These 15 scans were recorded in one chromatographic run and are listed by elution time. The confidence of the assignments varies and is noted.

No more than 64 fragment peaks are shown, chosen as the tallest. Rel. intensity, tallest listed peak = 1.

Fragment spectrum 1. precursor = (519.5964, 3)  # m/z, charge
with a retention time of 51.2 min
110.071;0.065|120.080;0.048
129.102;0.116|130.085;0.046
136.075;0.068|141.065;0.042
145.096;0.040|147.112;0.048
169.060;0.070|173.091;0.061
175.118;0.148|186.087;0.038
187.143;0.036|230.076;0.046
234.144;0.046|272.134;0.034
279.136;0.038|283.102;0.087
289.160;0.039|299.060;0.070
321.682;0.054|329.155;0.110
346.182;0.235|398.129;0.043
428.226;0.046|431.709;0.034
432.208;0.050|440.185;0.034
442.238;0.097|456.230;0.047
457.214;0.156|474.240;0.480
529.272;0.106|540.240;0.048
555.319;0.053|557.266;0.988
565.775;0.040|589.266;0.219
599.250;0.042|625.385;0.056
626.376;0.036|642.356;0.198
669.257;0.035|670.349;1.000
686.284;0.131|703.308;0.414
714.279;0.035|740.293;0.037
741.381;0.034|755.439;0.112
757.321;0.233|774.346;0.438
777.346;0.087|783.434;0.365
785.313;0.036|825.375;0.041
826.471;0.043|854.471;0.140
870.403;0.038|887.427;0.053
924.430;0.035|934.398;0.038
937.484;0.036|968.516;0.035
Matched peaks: {"175.118": "y1", "289.160": "y2", "346.182": "y3", "474.240": "y4", "589.266": "y5", "703.308": "y6", "774.346": "y7", "887.427": "y8", "329.155": "b3", "428.226": "b4", "557.266": "b5", "279.136": "b5++", "670.349": "b6", "783.434": "b7", "854.471": "b8", "968.516": "b9", "272.134": "y2-NH3", "456.230": "y4-H2O", "457.214": "y4-NH3", "686.284": "y6-NH3", "757.321": "y7-NH3", "870.403": "y8-NH3", "540.240": "b5-NH3", "529.272": "a5", "642.356": "a6", "755.439": "a7", "826.471": "a8", "186.087": "internal AN", "230.076": "internal ND", "442.238": "internal GRVE"}
Leading candidate: N[Deamidated]GRVEIIANDQGNR, probability 90%
Formula: C62H105N23O24
Calculated mass: 1555.7703 Da
Explained intensity: 78%

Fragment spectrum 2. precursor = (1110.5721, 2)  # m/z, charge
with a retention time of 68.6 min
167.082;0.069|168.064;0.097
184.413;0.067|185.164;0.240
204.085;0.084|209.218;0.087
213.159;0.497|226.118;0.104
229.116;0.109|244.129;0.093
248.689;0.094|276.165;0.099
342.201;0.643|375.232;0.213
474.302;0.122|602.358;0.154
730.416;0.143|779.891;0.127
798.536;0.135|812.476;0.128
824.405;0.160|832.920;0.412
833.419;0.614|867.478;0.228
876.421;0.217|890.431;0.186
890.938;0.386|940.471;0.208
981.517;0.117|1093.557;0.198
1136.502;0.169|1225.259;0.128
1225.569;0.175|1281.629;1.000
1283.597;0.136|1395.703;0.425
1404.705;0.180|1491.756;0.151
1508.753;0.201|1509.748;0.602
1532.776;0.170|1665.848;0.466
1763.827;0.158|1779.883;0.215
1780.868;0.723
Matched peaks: {"276.165": "y2", "375.232": "y3", "474.302": "y4", "602.358": "y5", "730.416": "y6", "867.478": "y7", "981.517": "y8", "1281.629": "y11", "1508.753": "y13", "832.920": "y15++", "1779.883": "y16", "890.431": "y16++", "213.159": "b2", "342.201": "b3", "824.405": "y15-NH3++", "1093.557": "b11-NH3", "185.164": "a2", "229.116": "internal VE", "833.419": "y15++ isotope", "890.938": "y16++ isotope"}
Leading candidate: IVEVN[Deamidated]GVNIGNENHQQVVTR, probability 85%
Formula: C93H154N30O33
Calculated mass: 2219.1295 Da
Explained intensity: 54%

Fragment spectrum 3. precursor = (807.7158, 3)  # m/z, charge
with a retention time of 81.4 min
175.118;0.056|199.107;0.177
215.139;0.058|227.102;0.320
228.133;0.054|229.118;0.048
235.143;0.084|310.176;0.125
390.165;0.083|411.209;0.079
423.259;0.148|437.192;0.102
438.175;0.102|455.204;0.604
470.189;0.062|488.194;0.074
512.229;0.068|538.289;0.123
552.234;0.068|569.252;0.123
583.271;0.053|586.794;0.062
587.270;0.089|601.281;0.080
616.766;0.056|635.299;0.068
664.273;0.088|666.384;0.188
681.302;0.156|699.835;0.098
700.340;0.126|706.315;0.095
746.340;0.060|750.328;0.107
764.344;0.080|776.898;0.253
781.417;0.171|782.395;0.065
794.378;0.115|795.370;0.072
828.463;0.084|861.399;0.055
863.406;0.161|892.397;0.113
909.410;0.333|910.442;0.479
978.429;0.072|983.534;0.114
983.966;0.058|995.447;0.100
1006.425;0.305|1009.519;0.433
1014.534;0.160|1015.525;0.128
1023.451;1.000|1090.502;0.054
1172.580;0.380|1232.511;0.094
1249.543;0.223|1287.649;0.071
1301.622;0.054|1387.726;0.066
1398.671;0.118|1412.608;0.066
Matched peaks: {"310.176": "y2", "423.259": "y3", "538.289": "y4", "666.384": "y5", "781.417": "y6", "910.442": "y7", "1009.519": "y8", "1172.580": "y9", "586.794": "y9++", "1301.622": "y10", "1398.671": "y11", "699.835": "y11++", "983.966": "y16++", "455.204": "b3", "681.302": "b5", "794.378": "b6", "909.410": "b7", "1023.451": "b8", "512.229": "b8++", "1249.543": "b10", "1412.608": "b11", "437.192": "b3-H2O", "1006.425": "b8-NH3", "1232.511": "b10-NH3", "616.766": "b10-NH3++", "199.107": "internal PE-CO", "227.102": "internal PE", "229.118": "internal ID", "390.165": "internal PEY", "488.194": "internal EDKD", "569.252": "internal PEIDN", "700.340": "y11++ isotope"}
Leading candidate: W[Dioxidation]VHPEIDNPEYVEDKDLYK, probability 85%
Formula: C110H157N25O37
Calculated mass: 2420.1172 Da
Explained intensity: 70%
Protein: Calreticulin (MEDL_18512, A0A8S3R7D4)

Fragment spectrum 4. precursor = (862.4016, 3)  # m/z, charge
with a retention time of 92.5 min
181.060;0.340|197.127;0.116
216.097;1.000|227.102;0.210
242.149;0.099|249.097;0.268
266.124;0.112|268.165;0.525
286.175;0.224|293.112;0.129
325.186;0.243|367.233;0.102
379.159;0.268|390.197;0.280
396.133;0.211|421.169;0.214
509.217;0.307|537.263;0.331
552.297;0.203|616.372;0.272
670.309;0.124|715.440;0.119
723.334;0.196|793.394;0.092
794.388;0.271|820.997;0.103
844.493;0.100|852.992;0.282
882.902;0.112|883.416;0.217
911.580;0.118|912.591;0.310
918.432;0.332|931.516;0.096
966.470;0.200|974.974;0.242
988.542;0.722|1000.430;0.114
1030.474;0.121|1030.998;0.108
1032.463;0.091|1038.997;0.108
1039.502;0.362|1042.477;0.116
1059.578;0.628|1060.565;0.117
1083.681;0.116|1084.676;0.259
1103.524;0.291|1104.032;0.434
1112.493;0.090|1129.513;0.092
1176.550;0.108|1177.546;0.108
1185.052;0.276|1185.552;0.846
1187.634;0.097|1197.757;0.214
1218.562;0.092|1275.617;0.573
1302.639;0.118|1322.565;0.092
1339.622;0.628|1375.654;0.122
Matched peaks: {"390.197": "y3", "537.263": "y4", "723.334": "y5", "794.388": "y6", "882.902": "y14++", "918.432": "y15++", "974.974": "y16++", "1039.502": "y17++", "1104.032": "y18++", "1185.552": "y19++", "216.097": "b2", "379.159": "b3", "1375.654": "y11-H2O", "966.470": "y16-NH3++", "1030.998": "y17-NH3++", "1176.550": "y19-H2O++", "421.169": "internal QYE"}
Leading candidate: SQYEQ[Deamidated]LAEQNRKDAEAWFNEK, probability 80%; else SQYEQLAEQNRKDAEAWFNEK isolated at M+1, probability 20%
Protein: Keratin, type I cytoskeletal 10 (KRT10, P13645)

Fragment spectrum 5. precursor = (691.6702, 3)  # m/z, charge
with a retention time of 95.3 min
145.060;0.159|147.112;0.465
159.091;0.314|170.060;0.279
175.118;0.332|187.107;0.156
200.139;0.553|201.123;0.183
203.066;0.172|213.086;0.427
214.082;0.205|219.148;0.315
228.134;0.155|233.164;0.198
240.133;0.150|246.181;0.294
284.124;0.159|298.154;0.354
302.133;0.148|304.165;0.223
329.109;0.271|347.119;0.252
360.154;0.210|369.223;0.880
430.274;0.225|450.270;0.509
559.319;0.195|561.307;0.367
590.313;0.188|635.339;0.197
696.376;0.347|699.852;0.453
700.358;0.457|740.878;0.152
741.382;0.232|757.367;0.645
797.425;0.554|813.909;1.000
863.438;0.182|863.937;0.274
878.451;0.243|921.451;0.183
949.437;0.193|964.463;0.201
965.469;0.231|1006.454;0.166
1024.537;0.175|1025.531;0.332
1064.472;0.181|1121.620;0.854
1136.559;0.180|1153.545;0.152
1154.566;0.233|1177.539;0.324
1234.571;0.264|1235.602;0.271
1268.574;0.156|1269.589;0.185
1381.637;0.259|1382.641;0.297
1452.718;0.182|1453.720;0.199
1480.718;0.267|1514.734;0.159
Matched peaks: {"147.112": "y1", "246.181": "y2", "450.270": "y4", "699.852": "y12++", "757.367": "y13++", "813.909": "y14++", "863.438": "y15++", "964.463": "y17++", "145.060": "b2", "347.119": "b4", "214.082": "b3-H2O", "329.109": "b4-H2O", "284.124": "internal SDV-H2O", "302.133": "internal SDV", "304.165": "internal GFV", "700.358": "y12++ isotope", "863.937": "y15++ isotope"}
Leading candidate: GSSDVIDYNGERTLDGFVK isolated at M+1, probability 99%
Formula: C89H138N24O33
Calculated mass: 2070.9858 Da
Explained intensity: 32%
Protein: Protein disulfide-isomerase (MEDL_49254, A0A8S3TYR7)

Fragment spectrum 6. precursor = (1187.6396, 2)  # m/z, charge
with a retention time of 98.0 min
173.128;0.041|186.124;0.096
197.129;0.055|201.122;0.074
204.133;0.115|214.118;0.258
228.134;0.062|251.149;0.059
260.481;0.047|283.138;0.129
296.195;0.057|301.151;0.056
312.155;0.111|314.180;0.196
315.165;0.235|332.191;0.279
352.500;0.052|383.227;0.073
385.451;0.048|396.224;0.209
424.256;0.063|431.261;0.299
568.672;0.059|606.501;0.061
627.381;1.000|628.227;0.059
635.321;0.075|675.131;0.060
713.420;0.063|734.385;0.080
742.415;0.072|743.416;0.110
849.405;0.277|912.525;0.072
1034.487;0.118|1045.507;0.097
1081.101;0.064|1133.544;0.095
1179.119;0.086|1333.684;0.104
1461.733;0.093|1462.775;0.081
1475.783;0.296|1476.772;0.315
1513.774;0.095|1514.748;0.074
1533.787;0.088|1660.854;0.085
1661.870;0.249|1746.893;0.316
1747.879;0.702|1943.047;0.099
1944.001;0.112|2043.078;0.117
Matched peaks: {"204.133": "y2", "332.191": "y3", "431.261": "y4", "627.381": "y6", "742.415": "y7", "912.525": "y9", "1475.783": "y14", "1661.870": "y16", "214.118": "b2", "301.151": "b3", "713.420": "b7", "1462.775": "b14", "1533.787": "b15", "1747.879": "b17", "1944.001": "b19", "2043.078": "b20", "314.180": "y3-H2O", "315.165": "y3-NH3", "1943.047": "y19-H2O", "283.138": "b3-H2O", "396.224": "b4-H2O", "186.124": "a2", "1179.119": "prec-NH3++", "173.128": "internal SL-CO", "197.129": "internal PV", "201.122": "internal SL", "228.134": "internal VQ", "251.149": "internal HL", "296.195": "internal PVV", "312.155": "internal VDP", "424.256": "internal PVVQ"}
Leading candidate: NVSLSLVAN[Deamidated]PSHLEAVDPVVQGK, probability 70%; else NVSLSLVANPSHLEAVDPVVQGK isolated at M+1, probability 5%

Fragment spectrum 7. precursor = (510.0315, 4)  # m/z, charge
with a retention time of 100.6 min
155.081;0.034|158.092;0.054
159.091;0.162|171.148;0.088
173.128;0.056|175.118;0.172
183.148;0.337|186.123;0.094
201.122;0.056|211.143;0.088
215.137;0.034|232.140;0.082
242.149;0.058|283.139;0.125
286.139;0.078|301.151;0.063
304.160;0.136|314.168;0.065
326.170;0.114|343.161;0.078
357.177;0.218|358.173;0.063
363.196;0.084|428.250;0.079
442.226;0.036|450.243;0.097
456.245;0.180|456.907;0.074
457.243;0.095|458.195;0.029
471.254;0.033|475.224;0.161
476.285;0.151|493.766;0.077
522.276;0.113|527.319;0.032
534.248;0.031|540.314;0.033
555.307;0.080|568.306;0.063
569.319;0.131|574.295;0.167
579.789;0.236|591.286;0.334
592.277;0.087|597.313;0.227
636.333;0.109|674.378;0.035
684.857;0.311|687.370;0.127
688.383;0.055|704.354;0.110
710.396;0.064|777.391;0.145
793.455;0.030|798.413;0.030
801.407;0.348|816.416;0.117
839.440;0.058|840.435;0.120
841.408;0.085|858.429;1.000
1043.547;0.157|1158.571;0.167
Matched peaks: {"175.118": "y1", "304.160": "y2", "534.248": "y4", "704.354": "y6", "801.407": "y7", "858.429": "y8", "493.766": "y9++", "1043.547": "y10", "522.276": "y10++", "1158.571": "y11", "579.789": "y11++", "636.333": "y12++", "684.857": "y13++", "456.907": "y13+++", "314.168": "b3", "555.307": "b6", "158.092": "y1-NH3", "841.408": "y8-NH3", "793.455": "b17-H2O++", "171.148": "a2", "527.319": "a6", "155.081": "internal GP", "183.148": "internal IP-CO", "186.123": "internal GK", "211.143": "internal IP", "242.149": "internal ALG", "286.139": "internal VDA", "301.151": "internal DGK", "326.170": "internal PID", "357.177": "internal DALG", "358.173": "internal DGKG", "568.306": "internal PIDGKG", "457.243": "y13+++ isotope"}
Leading candidate: VVDALGIPIDGKGPLGTEER isolated at M+1, probability 99%
Formula: C89H150N24O30
Calculated mass: 2035.0950 Da
Explained intensity: 60%

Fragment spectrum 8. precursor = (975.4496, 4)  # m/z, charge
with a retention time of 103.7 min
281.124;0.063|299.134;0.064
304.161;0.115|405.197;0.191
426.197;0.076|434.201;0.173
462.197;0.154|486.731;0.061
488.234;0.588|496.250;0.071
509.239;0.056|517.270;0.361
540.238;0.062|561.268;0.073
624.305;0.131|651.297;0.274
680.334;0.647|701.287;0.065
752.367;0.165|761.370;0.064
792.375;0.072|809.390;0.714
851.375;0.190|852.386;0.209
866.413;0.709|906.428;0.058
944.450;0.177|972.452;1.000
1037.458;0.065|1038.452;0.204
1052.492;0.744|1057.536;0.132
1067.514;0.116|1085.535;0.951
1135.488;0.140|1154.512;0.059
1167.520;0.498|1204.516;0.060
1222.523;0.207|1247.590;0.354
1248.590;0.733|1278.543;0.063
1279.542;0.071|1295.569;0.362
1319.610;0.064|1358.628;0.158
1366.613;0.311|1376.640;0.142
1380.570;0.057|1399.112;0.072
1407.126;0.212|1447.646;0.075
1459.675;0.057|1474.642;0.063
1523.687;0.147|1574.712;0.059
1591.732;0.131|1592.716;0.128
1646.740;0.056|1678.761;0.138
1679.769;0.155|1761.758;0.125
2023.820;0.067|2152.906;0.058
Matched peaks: {"304.161": "y2", "517.270": "y4", "680.334": "y5", "866.413": "y6", "1052.492": "y7", "1167.520": "y8", "1295.569": "y9", "1366.613": "y10", "1591.732": "y12", "1678.761": "y13", "2023.820": "y16", "1407.126": "y23++", "496.250": "b5", "624.305": "b6", "752.367": "b7", "809.390": "b8", "405.197": "b8++", "972.452": "b9", "486.731": "b9++", "1085.535": "b10", "1278.543": "y9-NH3", "1574.712": "y12-NH3", "1067.514": "b10-H2O", "944.450": "a9", "1057.536": "a10", "281.124": "internal PSN-H2O", "299.134": "internal PSN", "462.197": "internal PSNY", "540.238": "internal PQAQD", "561.268": "internal PSNYV", "1279.542": "y9-NH3 isotope", "1679.769": "y13 isotope"}
Leading candidate: HLTSGQQGYIPSNYVTKDDDSPQAQDWWYNVER isolated at M+1, probability 85%
Formula: C172H245N47O58
Calculated mass: 3896.7667 Da
Explained intensity: 64%
Protein: Tyrosine-protein kinase (MEDL_53516, A0A8S3U615)

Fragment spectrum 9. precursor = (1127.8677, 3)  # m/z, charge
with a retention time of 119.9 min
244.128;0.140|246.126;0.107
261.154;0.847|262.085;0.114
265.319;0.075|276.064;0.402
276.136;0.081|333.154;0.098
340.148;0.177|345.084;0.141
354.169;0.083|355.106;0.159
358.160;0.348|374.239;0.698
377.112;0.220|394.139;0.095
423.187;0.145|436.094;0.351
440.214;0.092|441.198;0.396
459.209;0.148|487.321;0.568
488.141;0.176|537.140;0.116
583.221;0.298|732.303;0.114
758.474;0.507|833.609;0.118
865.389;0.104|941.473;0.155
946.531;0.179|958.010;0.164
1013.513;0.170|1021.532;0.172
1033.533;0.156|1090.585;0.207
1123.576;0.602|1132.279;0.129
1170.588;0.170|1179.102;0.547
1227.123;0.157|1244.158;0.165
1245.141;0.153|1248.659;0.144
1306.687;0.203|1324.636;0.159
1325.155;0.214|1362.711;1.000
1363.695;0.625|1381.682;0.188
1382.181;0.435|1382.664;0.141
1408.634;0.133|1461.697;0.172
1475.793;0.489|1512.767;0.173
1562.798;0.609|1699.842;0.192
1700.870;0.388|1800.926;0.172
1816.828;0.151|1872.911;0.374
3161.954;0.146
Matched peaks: {"261.154": "y2", "374.239": "y3", "487.321": "y4", "758.474": "y7", "946.531": "y9", "1090.585": "y11", "1248.659": "y13", "1362.711": "y15", "1475.793": "y16", "1562.798": "y17", "1800.926": "y19", "1021.532": "y21++", "1123.576": "y23++", "1244.158": "y25++", "1381.682": "y27++", "1461.697": "y28++", "358.160": "b3", "459.209": "b4", "244.128": "y2-NH3", "1179.102": "y24-NH3++", "340.148": "b3-H2O", "441.198": "b4-H2O", "262.085": "internal TC[Carbamidomethyl]", "276.064": "internal C[Carbamidomethyl]D", "276.136": "internal FQ", "333.154": "internal QGF", "377.112": "internal TC[Carbamidomethyl]D", "436.094": "internal C[Carbamidomethyl]DC[Carbamidomethyl]", "537.140": "internal TC[Carbamidomethyl]DC[Carbamidomethyl]", "1382.181": "y27++ isotope"}
Leading candidate: EVETC[Carbamidomethyl]DC[Carbamidomethyl]LQGFQLTHSLGGGTGSGMGTLLINK isolated at M+1, probability 99%
Formula: C141H230N40O50S3
Calculated mass: 3379.5847 Da
Explained intensity: 64%
Protein: Tubulin beta chain (MEDL_33611, A0A8S3SIJ5)

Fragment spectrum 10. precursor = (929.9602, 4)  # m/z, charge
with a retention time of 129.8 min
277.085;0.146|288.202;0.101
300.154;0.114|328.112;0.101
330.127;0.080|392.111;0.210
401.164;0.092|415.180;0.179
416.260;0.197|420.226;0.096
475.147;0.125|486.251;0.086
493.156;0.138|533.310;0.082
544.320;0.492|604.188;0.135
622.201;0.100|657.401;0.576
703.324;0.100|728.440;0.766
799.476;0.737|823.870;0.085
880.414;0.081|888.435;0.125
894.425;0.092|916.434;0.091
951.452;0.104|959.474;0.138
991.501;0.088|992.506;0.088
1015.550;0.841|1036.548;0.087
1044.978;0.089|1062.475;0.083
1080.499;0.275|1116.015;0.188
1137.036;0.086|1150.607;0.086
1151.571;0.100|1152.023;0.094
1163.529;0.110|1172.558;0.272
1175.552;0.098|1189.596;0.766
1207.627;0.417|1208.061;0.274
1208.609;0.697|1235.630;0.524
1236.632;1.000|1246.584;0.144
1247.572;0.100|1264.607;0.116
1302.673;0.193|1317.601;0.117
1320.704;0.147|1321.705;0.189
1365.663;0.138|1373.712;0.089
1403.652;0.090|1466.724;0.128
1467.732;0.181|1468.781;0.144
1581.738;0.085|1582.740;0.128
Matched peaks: {"288.202": "y2", "416.260": "y3", "544.320": "y4", "657.401": "y5", "728.440": "y6", "799.476": "y7", "1015.550": "y9", "1189.596": "y10", "1302.673": "y11", "1373.712": "y12", "300.154": "b3", "415.180": "b4", "1080.499": "b21++", "1137.036": "b22++", "1172.558": "b23++", "1208.061": "b24++", "1264.607": "b25++", "1151.571": "b11-H2O", "330.127": "internal DDV", "401.164": "internal ADDV"}
Leading candidate: LADDVDLEQVASETHGHVGADLAALC[Propionamide]SEAALQQIR, probability 40%

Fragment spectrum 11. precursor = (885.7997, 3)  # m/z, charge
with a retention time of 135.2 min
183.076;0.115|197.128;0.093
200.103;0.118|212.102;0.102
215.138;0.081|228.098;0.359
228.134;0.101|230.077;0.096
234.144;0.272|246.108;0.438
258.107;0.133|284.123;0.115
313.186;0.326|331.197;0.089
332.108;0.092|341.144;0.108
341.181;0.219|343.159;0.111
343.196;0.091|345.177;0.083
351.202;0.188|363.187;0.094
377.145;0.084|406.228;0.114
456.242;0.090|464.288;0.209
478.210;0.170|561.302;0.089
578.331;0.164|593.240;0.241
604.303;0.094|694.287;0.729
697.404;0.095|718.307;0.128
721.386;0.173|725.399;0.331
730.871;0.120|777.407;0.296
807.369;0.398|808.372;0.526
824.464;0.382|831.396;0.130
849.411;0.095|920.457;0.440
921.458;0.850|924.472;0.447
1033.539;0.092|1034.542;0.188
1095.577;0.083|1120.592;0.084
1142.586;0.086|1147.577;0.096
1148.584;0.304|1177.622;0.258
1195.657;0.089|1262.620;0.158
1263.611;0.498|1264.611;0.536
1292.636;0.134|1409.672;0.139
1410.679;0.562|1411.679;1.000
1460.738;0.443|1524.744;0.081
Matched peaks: {"234.144": "y2", "406.228": "y4", "777.407": "y8", "924.472": "y9", "1120.592": "y11", "1177.622": "y12", "1292.636": "y13", "1460.738": "y15", "730.871": "y15++", "1142.586": "y23++", "258.107": "b3", "721.386": "b8", "1095.577": "b11", "183.076": "b2-H2O", "604.303": "b7-H2O"}
Leading candidate: EAGLPPGVINFVPADGPVFGNTVTASK isolated at M+1, probability 90%
Formula: C121H188N30O37
Calculated mass: 2653.3752 Da
Explained intensity: 19%
Protein: Multifunctional fusion protein (MEDL_18359, A0A8S3R7Q7)

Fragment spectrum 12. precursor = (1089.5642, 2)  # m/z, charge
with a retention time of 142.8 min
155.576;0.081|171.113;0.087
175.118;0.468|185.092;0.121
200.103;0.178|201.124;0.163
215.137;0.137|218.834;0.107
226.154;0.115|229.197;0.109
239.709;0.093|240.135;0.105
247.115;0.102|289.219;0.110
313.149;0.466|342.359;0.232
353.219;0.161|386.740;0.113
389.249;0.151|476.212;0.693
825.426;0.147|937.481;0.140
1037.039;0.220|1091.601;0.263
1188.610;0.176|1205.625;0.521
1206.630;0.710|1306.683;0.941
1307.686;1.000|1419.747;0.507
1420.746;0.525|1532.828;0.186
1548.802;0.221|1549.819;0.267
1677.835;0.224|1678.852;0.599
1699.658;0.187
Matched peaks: {"175.118": "y1", "389.249": "y3", "1205.625": "y10", "1306.683": "y11", "1419.747": "y12", "1548.802": "y13", "1677.835": "y14", "171.113": "b2", "1188.610": "y10-NH3", "240.135": "b3-H2O", "353.219": "b4-H2O", "1206.630": "y10 isotope", "1307.686": "y11 isotope", "1420.746": "y12 isotope", "1678.852": "y14 isotope"}
Leading candidate: VASLEEELTNANQELFTLR isolated at M+1, probability 99%
Formula: C94H153N25O34
Calculated mass: 2176.1012 Da
Explained intensity: 60%
Protein: Liprin-alpha-3,Liprin-alpha-1,Kazrin,Liprin-alpha -2,Liprin-alpha,Liprin-alpha-4 (MEDL_61073, A0A8S3UUT9)

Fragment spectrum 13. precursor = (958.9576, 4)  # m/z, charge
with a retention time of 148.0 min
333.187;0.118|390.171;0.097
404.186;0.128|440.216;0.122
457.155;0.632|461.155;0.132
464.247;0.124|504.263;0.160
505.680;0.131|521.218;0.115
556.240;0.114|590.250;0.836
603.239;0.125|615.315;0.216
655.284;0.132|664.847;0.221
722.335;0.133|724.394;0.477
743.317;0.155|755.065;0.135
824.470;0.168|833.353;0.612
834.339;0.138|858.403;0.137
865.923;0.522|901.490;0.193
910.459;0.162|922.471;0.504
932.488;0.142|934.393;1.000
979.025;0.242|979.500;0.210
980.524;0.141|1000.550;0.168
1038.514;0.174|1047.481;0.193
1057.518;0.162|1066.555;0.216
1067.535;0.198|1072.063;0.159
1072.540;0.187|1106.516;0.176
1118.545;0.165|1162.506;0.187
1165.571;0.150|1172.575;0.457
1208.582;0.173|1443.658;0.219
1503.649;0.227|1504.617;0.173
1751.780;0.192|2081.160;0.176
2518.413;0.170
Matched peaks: {"404.186": "y3", "590.250": "y5", "833.353": "y7", "934.393": "y8", "1047.481": "y9", "1162.506": "y10", "1503.649": "y13", "724.394": "b6", "615.315": "b11++", "865.923": "b15++", "922.471": "b16++", "979.025": "b17++", "1072.063": "b18++", "743.317": "y13-H2O++", "457.155": "internal DPDE"}
Leading candidate: LERPLDVPDHGLIC[Carbamidomethyl]DLLWADPDEDITGWGENDR isolated at M+1, probability 90%
Formula: C167H251N45O57S
Calculated mass: 3830.7846 Da
Explained intensity: 49%
Protein: Serine/threonine-protein phosphatase (MEDL_66696, A0A8S3VF21)

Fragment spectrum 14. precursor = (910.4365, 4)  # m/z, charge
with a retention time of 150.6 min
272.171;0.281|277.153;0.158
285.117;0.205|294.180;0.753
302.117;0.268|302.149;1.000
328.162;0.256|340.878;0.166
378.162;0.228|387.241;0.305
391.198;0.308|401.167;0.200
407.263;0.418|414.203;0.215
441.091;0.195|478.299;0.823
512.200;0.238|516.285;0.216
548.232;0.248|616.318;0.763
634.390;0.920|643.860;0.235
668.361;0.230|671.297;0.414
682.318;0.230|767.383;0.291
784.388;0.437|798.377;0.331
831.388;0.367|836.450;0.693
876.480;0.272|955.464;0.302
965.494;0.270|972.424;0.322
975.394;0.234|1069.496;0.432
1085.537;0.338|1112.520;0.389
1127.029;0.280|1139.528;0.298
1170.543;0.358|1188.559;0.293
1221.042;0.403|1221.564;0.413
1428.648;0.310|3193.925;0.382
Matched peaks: {"294.180": "y2", "407.263": "y3", "478.299": "y4", "634.390": "y6", "836.450": "y8", "965.494": "y9", "1112.520": "y10", "831.388": "y14++", "1069.496": "y18++", "1127.029": "y19++", "1170.543": "y20++", "1221.042": "y21++", "328.162": "b4", "671.297": "b7", "784.388": "b8", "1085.537": "b11", "277.153": "y2-NH3", "302.149": "internal PFG", "401.167": "internal GIDD"}
Leading candidate: AAQGIDDIPFGITSN[Deamidated]TDIFKEYEM[Oxidation]ESDGVALFK, probability 90%; else AAQGIDDIPFGITSNTDIFKEYEM[Oxidation]ESDGVALFK isolated at M+1, probability 5%
Formula: C162H244N36O57S
Calculated mass: 3637.7022 Da
Explained intensity: 53%
Protein: Protein disulfide-isomerase (MEDL_49254, A0A8S3TYR7)

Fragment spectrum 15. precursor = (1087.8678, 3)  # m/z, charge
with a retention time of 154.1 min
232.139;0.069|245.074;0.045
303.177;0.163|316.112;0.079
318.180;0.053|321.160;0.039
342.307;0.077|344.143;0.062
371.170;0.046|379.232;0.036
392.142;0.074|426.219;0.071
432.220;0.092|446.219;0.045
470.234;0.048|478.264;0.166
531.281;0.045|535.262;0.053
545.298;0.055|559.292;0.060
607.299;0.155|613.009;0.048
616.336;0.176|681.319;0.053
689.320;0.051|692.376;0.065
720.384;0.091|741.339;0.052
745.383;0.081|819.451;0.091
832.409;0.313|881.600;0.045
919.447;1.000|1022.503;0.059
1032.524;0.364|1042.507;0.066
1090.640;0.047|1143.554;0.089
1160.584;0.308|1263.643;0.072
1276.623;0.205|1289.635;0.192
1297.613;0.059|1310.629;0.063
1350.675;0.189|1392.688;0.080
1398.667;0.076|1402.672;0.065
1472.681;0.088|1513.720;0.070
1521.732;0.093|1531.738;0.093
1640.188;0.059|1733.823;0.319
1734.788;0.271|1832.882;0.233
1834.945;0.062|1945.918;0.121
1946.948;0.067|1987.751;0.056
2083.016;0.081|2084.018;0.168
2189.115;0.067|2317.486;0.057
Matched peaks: {"232.139": "y2", "303.177": "y3", "432.220": "y4", "545.298": "y5", "616.336": "y6", "745.383": "y7", "832.409": "y8", "1032.524": "y10", "1160.584": "y11", "1289.635": "y12", "1531.738": "y14", "1733.823": "y16", "1832.882": "y17", "2083.016": "y19", "1276.623": "y23++", "1521.732": "y27++", "318.180": "b3", "919.447": "b8", "1143.554": "y11-NH3", "1513.720": "y14-H2O", "1297.613": "b11-H2O", "245.074": "internal DE", "344.143": "internal VDE", "371.170": "internal PLC[Carbamidomethyl]", "392.142": "internal DEF", "607.299": "internal PLC[Carbamidomethyl]VH", "720.384": "internal PLC[Carbamidomethyl]VHL", "2084.018": "y19 isotope"}
Leading candidate: AFVDEFPLC[Carbamidomethyl]VHLVSDELEQLSSEALEAGR isolated at M+1, probability 99%
Formula: C143H222N36O49S
Calculated mass: 3259.5707 Da
Explained intensity: 64%
Protein: RP-L10e (MEDL_14295, A0A8S3QUV2)

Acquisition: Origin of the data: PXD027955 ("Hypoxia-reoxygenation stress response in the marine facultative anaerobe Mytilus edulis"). Biological source: Mytilus edulis. Conditions of this sample: material: digestive gland mitochondria; extract: phosphoprotein enrichment; treatment: normoxic control. The protease here was trypsin. Which instrument? Q Exactive.